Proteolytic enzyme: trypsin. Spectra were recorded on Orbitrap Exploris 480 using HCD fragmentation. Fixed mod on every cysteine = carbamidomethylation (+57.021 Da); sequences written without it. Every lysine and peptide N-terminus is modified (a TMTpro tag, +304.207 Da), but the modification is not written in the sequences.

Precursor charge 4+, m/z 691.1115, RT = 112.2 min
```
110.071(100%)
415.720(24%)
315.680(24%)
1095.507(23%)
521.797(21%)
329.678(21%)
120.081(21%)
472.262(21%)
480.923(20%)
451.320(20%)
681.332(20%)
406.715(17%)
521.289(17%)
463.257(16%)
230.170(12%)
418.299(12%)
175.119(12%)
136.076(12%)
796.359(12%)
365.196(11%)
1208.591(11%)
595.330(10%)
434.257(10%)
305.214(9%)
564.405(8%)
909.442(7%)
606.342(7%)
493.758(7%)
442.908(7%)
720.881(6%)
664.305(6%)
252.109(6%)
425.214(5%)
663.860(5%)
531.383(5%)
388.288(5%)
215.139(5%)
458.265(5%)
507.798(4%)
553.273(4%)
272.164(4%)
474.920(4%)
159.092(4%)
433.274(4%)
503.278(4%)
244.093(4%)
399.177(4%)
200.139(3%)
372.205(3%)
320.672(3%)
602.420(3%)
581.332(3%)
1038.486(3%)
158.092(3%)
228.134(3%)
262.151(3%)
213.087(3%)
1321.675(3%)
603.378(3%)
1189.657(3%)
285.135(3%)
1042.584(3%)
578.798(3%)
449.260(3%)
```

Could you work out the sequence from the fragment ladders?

The neutral mass is 2760.417 Da for the 4+ precursor at m/z 691.1115.

y series from the C-terminal end, starting value H2O + H+ (19.018):
y1 175.119: +156.101 = R
y2 262.151: +87.032 = S
y3 425.214: +163.063 = Y
y4 553.273: +128.059 = Q
y5 681.332: +128.059 = Q
y6 796.359: +115.027 = D
y7 909.442: +113.083 = L/I
y8 1038.486: +129.044 = E
y9 1095.507: +57.021 = G
y10 1208.591: +113.084 = L/I
y11 1321.675: +113.084 = L/I
From the last y ion up to MH+: 1439.75 = a gap (residues unknown)

Beginning at a proton (1.007), read the b ions from the N-terminus:
b1 434.257: +433.250 = E with the terminal +304.21
b2 521.289: +87.032 = S
b(n) 1042.584: +521.295 = a gap (residues unknown)
b(n) 1189.657: +147.073 = F

Between the cleavages of b 1189.657 and y 1321.675, by the precursor mass: 251.10 = possibly H + N

The steps fix ES[521.295]F[251.10]LLGELDQQYSR, where a mass stands for residues that they leave open. Read L as L or I.

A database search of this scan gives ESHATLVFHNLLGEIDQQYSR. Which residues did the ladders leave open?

Gap 521.295 -> HATLV (521.296)
Gap 251.10 -> HN (251.102)
The whole peptide comes to 2760.416 Da, against 2760.417 measured.

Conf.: 0.99
Annotation: {"110.071": "Imm-H", "120.081": "Imm-F", "136.076": "Imm-Y", "158.092": "y1-NH3", "175.119": "y1", "200.139": "NL-CO internal", "215.139": "TL internal", "228.134": "NL internal", "244.093": "DQ internal", "252.109": "HN internal", "262.151": "y2", "285.135": "FH internal", "305.214": "cleaved tag", "320.672": "b3-H2O^2+", "329.678": "b3^2+", "365.196": "b4^2+", "399.177": "FHN internal", "406.715": "b5-H2O^2+", "415.720": "b5^2+", "425.214": "y3", "434.257": "b1", "442.908": "b9^3+", "463.257": "b6-H2O^2+", "472.262": "b6^2+", "480.923": "b10^3+", "503.278": "b2-H2O", "521.289": "b2", "521.797": "b7^2+", "553.273": "y4", "595.330": "b8^2+", "663.860": "b9^2+", "664.305": "y5-NH3", "681.332": "y5", "720.881": "b10^2+", "796.359": "y6", "909.442": "y7", "1038.486": "y8", "1042.584": "b7", "1095.507": "y9", "1189.657": "b8", "1208.591": "y10", "1321.675": "y11"}